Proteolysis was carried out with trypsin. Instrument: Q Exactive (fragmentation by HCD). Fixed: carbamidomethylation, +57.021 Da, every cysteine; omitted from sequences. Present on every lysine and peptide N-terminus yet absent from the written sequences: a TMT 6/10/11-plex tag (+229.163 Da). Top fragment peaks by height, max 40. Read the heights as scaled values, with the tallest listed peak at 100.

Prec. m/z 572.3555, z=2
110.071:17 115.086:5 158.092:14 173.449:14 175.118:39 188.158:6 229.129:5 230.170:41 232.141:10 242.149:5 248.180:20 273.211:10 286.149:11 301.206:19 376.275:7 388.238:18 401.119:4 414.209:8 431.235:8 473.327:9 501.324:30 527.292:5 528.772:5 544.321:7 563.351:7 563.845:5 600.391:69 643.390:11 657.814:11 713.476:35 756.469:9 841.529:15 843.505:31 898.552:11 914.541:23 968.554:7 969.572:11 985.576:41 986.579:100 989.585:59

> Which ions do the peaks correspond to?
| m/z | ion |
|---|---|
| 175.12 | y1 +R |
| 431.24 | y4 +QGA |
| 544.32 | y5 +I |
| 643.39 | y6 +V |
| 756.47 | y7 +I |
| 843.51 | y8 +S |
| 301.21 | b1 +A |
| 388.24 | b2 +S |
| 501.32 | b3 +I |
| 600.39 | b4 +V |
| 713.48 | b5 +I |
| 841.53 | b6 +Q |
| 898.55 | b7 +G |
| 158.09 | y1-NH3 |
| 229.13 | y2-NH3 |
| 286.15 | y3-NH3 |
| 414.21 | y4-NH3 |
| 527.29 | y5-NH3 |
| 273.21 | a1 |
| 473.33 | a3 |
| 563.35 | prec-H2O(2+) |
| 563.85 | prec-NH3(2+) |
| 242.15 | int. IQ |
| 230.17 | whole tag |

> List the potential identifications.
ASIVIQGAR (very high, 99%)

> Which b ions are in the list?
b1, b2, b3, b4, b5, b6 and b7.